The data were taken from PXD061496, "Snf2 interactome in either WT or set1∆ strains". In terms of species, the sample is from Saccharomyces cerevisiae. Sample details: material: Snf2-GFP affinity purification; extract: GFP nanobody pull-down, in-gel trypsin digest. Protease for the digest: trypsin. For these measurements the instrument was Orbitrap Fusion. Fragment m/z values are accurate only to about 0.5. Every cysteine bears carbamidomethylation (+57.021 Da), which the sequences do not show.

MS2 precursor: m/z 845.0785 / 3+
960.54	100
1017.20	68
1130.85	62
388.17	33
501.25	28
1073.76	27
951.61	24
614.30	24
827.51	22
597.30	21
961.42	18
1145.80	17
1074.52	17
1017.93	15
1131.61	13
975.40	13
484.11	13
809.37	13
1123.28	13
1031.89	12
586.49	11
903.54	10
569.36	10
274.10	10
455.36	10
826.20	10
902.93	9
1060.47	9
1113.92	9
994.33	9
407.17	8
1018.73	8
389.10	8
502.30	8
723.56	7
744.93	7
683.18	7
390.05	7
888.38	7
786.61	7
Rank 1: unassigned